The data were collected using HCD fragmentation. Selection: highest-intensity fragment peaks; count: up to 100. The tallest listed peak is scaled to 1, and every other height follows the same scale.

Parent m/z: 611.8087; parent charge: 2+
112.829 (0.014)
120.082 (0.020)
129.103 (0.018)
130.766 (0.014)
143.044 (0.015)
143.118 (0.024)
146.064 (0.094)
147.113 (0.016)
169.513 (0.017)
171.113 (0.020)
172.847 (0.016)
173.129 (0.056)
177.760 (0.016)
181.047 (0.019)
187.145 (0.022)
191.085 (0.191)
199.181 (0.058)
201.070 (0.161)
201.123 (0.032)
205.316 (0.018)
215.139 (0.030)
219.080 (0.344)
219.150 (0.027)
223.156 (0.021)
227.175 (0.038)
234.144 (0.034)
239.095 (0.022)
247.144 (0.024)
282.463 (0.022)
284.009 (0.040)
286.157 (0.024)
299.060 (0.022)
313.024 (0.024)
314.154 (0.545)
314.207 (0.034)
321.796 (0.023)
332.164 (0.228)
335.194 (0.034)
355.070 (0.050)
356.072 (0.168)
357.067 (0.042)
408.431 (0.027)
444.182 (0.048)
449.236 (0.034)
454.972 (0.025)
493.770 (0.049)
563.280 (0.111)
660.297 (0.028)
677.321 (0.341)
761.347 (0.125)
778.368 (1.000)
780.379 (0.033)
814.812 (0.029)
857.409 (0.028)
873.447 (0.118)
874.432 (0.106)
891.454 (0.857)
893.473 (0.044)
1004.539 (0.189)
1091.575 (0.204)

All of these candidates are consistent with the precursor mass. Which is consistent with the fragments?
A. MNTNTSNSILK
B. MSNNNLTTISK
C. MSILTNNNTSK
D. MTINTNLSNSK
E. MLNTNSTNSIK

C, peptide MSILTNNNTSK. Matched b and y ions stand at 2 for A, 5 for B, 12 for C, 3 for D and 2 for E.

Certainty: 99%
Fragment ions: y7 778.368; y8 891.454; b3-H2O 314.154; b2 219.080; y6 677.321; b3 332.164; y10 1091.575; a2 191.085; y9 1004.539; b2-H2O 201.070; y7-NH3 761.347; y8-H2O 873.447; y5 563.280; y8-NH3 874.432; int. IL-CO 199.181; int. SI-CO 173.129; y9-H2O++ 493.770; int. TNNN 444.182; int. IL 227.175; int. SIL 314.207; y3 335.194; y2 234.144; y4 449.236; int. SI 201.123; int. LT 215.139; y6-NH3 660.297; int. LT-CO 187.145; y1-H2O 129.103; y1 147.113